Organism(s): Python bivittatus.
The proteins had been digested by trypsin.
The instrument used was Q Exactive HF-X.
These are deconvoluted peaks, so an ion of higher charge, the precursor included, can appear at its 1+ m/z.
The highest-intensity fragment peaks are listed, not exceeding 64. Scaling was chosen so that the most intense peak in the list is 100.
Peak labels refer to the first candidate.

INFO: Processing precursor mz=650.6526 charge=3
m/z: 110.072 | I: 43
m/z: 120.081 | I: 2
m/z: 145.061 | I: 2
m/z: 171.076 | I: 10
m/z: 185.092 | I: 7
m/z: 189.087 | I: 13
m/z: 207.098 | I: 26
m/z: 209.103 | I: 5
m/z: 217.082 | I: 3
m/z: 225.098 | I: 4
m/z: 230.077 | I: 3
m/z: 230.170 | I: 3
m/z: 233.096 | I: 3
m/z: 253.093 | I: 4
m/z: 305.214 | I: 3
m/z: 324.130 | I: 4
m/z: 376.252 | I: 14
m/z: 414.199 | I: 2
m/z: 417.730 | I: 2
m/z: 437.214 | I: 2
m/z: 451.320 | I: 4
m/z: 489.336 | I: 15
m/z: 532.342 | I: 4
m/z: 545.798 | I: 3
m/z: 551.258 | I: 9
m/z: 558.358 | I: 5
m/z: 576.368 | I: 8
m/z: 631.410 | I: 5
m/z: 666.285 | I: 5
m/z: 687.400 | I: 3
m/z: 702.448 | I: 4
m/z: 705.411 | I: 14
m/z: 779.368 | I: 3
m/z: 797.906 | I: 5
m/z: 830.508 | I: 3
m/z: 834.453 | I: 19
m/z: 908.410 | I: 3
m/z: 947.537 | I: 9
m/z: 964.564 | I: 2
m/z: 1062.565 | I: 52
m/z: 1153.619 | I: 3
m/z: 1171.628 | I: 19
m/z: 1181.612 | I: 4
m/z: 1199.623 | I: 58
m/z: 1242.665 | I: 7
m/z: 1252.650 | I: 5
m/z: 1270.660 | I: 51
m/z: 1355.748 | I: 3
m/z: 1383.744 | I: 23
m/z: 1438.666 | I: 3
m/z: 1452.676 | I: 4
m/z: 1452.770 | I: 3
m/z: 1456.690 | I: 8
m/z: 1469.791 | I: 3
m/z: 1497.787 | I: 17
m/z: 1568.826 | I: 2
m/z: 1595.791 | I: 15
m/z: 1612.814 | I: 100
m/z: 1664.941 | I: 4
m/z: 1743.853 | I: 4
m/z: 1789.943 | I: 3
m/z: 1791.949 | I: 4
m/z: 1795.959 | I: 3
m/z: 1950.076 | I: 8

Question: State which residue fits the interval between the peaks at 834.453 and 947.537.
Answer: The residue mass of leucine or isoleucine (L/I) is 113.084, which matches the gap of 113.084.

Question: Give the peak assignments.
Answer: 207.098 -> y2; 376.252 -> b1; 489.336 -> b2; 576.368 -> b3; 705.411 -> b4; 834.453 -> b5; 947.537 -> b6; 1062.565 -> b7; 1199.623 -> b8; 1270.660 -> b9; 1383.744 -> b10; 1497.787 -> b11; 1612.814 -> b12; 1743.853 -> b13; 189.087 -> y2-H2O; 558.358 -> b3-H2O; 687.400 -> b4-H2O; 1181.612 -> b8-H2O; 1252.650 -> b9-H2O; 1595.791 -> b12-NH3; 797.906 -> b12-H2O^2; 1171.628 -> a8; 1242.665 -> a9; 1355.748 -> a10; 1469.791 -> a11; 209.103 -> int(HA); 217.082 -> int(SE); 225.098 -> int(DH-CO); 230.077 -> int(ND); 233.096 -> int(MT); 253.093 -> int(DH); 324.130 -> int(DHA); 414.199 -> int(ALND); 437.214 -> int(LDHA); 110.072 -> immonium H; 305.214 -> whole tag

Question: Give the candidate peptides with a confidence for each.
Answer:
- [TMTpro]-AISEELDHALNDMTS	near certain

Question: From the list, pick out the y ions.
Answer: y2.

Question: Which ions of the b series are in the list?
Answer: b1, b2, b3, b4, b5, b6, b7, b8, b9, b10, b11, b12 and b13.

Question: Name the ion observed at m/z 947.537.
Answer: The peak at m/z 947.537 is b6: the first 6 residues (AISEEL), charge 1+.

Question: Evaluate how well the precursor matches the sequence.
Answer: Compared with the calculated m/z (650.6530), the error amounts to -0.7 ppm.